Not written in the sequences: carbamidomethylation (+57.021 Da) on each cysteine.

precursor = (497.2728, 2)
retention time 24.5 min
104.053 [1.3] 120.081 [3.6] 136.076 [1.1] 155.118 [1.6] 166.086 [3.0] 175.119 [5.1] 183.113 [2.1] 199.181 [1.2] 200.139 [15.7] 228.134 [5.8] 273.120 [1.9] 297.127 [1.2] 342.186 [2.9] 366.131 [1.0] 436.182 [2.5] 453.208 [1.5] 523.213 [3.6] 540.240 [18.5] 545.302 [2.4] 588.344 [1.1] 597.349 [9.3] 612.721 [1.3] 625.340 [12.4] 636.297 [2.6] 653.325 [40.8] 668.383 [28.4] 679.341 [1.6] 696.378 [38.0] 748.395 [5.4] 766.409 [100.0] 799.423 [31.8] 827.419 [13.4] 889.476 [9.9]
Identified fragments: 175.119 = y1, 453.208 = y3, 540.240 = y4, 653.325 = y5, 766.409 = y6, 228.134 = b2, 273.120 = y2-NH3, 436.182 = y3-NH3, 523.213 = y4-NH3, 636.297 = y5-NH3, 748.395 = y6-H2O, 200.139 = a2, 366.131 = int. SYD, 136.076 = immonium Y
Likeliest peptide: NILLSYDR
Probability: 0.99
Alternative assignments: none
PTMs: none
Chemical formula: C44H72N12O14
Theoretical neutral mass: 992.5291 Da
Backbone bonds with an ion: 5 of 7
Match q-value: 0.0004
Source protein: Small ribosomal subunit protein uS9c (PPAR00522_LOCUS15566, A0A6U0XC29)
Location: 111-118
Neutral mass: 992.531 Da
Apparently also in the isolation window: ANRPSVAMF [z=2] - 166.086 = y1, 297.127 = y2, 342.186 = b3, 625.340 = b6, 696.378 = b7, 827.419 = b8

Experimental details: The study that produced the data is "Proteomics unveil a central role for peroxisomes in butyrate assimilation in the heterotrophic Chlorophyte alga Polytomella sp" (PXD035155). Organism of origin: Polytomella sp. SAG 198.80. The study asks which metabolic pathways let the non-photosynthetic green alga Polytomella sp. assimilate butyrate, a volatile fatty acid found in dark fermentation effluents. Cells were grown on acetate or butyrate at 1 gC/L, sampled in exponential phase and compared by label-free quantitative proteomics, with three biological replicates per carbon source. Conditions of this sample: strain: SAG 198.80; material: cells; medium: HBP medium with butyrate (1 gC/L); time: exponential growth phase. Cleavage enzyme: trypsin. The mass spectrometer used for acquisition was Q Exactive HF.